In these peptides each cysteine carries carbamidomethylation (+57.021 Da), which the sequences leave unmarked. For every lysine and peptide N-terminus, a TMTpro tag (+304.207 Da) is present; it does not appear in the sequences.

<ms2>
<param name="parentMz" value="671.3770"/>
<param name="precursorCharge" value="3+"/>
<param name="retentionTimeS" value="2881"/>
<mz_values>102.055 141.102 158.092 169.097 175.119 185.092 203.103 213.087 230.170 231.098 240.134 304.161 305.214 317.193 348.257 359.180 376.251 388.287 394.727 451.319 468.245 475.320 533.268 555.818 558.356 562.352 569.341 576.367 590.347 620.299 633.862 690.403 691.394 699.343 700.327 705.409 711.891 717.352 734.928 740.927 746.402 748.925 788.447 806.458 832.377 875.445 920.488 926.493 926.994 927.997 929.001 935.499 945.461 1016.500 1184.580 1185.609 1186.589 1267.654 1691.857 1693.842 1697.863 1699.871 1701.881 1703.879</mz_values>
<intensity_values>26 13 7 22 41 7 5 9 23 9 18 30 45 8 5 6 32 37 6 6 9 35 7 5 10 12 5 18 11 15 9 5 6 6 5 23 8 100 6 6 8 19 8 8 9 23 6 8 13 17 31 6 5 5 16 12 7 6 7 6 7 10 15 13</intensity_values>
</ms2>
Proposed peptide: AVDKDELTVEER, almost certain, 99%
Modifications: only the fixed ones
Chemical formula: C74[13C]14H148N18[15N]4O30
Calculated mass: 2011.1083 Da
Error: +0.4 ppm
Share of listed intensity explained: 33%
Cleavages seen: 9 of 11
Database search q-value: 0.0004
Peak identities: 102.055 = Imm-E, 158.092 = y1-NH3+, 175.119 = y1+, 304.161 = y2+, 305.214 = cleaved tag, 348.257 = a1+, 376.251 = b1+, 475.320 = b2+, 562.352 = a3+, 569.341 = b5++, 590.347 = b3+, 633.862 = b6++, 690.403 = b7++, 711.891 = y9++, 740.927 = b8++, 746.402 = y6+, 875.445 = y7+

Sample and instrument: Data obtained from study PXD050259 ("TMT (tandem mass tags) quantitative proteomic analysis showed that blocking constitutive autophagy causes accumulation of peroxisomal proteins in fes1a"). In terms of species, the sample is from Arabidopsis thaliana. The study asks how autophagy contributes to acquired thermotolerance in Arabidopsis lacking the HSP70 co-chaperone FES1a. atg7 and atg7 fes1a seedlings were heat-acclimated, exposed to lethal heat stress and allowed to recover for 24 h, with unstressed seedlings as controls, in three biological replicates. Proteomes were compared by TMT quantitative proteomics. Conditions of this sample: material: seedlings; medium: MS solid medium. For digestion, trypsin was used. How were the spectra acquired? On Q Exactive HF, using HCD.